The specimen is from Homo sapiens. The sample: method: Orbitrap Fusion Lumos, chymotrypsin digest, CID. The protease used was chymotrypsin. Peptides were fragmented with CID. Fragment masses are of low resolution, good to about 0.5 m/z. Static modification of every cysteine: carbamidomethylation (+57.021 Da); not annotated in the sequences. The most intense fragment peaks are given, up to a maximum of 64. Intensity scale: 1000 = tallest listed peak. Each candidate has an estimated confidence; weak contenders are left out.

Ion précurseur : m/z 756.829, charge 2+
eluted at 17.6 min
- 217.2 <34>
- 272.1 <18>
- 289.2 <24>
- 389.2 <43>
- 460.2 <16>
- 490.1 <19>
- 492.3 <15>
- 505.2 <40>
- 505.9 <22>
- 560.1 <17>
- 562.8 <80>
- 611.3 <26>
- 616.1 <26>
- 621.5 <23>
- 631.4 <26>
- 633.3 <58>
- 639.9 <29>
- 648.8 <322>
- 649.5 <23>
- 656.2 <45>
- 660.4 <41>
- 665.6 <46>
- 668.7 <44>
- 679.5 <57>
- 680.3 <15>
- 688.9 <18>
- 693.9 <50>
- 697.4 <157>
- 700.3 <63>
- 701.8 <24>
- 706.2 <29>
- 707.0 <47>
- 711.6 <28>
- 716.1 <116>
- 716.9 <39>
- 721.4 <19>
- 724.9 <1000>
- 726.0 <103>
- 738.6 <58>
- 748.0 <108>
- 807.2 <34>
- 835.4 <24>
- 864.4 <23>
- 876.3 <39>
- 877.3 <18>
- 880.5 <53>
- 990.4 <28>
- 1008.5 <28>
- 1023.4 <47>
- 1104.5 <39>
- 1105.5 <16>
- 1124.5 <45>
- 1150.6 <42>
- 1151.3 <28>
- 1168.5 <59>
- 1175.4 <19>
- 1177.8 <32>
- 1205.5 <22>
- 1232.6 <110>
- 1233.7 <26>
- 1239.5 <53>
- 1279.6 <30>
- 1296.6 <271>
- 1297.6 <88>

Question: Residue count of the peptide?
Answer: Length: 12 residues.

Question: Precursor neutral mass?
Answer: Using (m/z − 1.00728) × 2, the mass is 1511.643 Da.

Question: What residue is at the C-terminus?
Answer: That is threonine (T).

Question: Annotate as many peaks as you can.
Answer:
217.2: y2
389.2: b3
562.8: y9++
633.3: y5
648.8: b10++
697.4: b11++
700.3: y11++
748.0: precursor-H2O++
880.5: b7
990.4: b8-H2O
1008.5: b8
1023.4: y8
1124.5: y9
1151.3: b9-NH3
1168.5: b9
1239.5: y10
1279.6: b10-NH3
1296.6: b10
1297.6: b10 13C

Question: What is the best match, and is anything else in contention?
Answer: LCDTM(ox)NEKCKPT [0.99]

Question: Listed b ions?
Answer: b3, b7, b8, b9, b10 and b11.

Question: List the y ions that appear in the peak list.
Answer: y2, y5, y8, y9, y10 and y11.